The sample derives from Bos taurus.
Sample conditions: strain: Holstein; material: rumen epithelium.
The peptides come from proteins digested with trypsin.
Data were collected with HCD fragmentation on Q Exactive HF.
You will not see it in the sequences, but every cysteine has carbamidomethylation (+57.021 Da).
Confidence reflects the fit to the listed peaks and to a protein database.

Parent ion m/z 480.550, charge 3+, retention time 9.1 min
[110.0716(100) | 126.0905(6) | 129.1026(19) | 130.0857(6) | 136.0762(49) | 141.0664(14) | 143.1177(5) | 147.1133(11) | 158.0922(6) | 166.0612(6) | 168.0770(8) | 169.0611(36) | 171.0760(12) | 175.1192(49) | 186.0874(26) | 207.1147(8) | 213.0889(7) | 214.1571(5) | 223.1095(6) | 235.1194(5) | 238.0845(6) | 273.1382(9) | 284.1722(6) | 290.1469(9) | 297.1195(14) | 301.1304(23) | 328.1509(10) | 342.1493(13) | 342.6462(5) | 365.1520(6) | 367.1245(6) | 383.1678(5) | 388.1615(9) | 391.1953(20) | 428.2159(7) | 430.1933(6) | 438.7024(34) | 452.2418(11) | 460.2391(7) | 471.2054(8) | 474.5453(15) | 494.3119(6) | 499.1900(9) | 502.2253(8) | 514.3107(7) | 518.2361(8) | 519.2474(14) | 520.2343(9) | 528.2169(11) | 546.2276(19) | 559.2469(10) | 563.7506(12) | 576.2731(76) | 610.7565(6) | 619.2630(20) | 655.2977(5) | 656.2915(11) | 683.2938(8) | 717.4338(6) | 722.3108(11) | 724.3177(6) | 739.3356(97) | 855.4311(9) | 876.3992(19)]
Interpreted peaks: 110.0716 is imm. H; 739.3356 is y6; 576.2731 is y5; 175.1192 is y1; 136.0762 is imm. Y; 169.0611 is b2-NH3; 438.7024 is y7++; 186.0874 is b2; 301.1304 is internal YH; 619.2630 is y10-NH3++; 391.1953 is y3; 546.2276 is b5-H2O; 876.3992 is y7; 474.5453 is prec-H2O+++; 297.1195 is b3-NH3; 519.2474 is y4; 342.1493 is b6-H2O++; 563.7506 is y9++; 722.3108 is y6-NH3; 656.2915 is y11++; 559.2469 is y5-NH3; 520.2343 is y8++; 388.1615 is internal SYH; 290.1469 is y2; 683.2938 is b6-H2O; 502.2253 is y4-NH3; 168.0770 is b2-H2O; 158.0922 is a2; 430.1933 is y7-NH3++; 383.1678 is b4-H2O
Sequence: QGQSYHYGQTDR
Confidence in the match: very high, 99%
Competing matches: -
Molecular formula: C60H86N20O22
Monoisotopic mass: 1438.6226 Da
Matched intensity: 74%
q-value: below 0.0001
Protein's organism: Bos taurus
Observed mass: 1438.628 Da